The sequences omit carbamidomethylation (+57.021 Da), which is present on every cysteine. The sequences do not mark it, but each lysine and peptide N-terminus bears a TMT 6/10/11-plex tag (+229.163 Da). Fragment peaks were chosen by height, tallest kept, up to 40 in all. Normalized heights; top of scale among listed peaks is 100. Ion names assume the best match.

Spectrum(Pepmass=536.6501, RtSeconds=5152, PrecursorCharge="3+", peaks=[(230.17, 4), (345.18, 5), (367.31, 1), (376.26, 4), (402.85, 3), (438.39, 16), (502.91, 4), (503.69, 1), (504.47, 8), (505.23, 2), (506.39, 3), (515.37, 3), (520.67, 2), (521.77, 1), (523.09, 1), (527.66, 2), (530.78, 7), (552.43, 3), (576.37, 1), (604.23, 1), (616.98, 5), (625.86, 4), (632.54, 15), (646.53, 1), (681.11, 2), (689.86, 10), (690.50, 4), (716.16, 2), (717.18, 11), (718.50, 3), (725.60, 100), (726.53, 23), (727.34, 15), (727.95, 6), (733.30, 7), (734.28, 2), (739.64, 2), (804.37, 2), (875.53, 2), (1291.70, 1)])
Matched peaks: b1+ (345.18), y1+ (376.26), b6++ or y4++ (438.39), y5++ (502.91), b2+ (505.23), p-H2O+++ (530.78), y6++ (552.43), b7++ (616.98), y7++ (632.54), b4+ (733.30), b4+ 13C (734.28), b5+ (804.37)
Potential peptides:
1. DCVEAAKK: 99%
Modified residues: only the fixed ones
Monoisotopic mass: 1606.9321 Da
Cleavages seen: 6 of 7
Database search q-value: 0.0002
Source protein: Vigilin (Hdlbp, Q9Z1A6)
Species: Rattus norvegicus
Observed mass: 1606.928 Da
Residues whose order the peaks leave open: A6-K7

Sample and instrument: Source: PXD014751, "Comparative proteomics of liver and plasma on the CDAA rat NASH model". The sample comes from Rattus norvegicus. Experimental condition: strain: Han Wistar (RjHan:WI); time: 12 weeks on diet; diet: CDAA and CSAA animals mixed in one TMT plex. Protein digestion was performed with trypsin. Measured on Orbitrap Fusion Lumos (CID). Fragment tolerance: 0.5 m/z.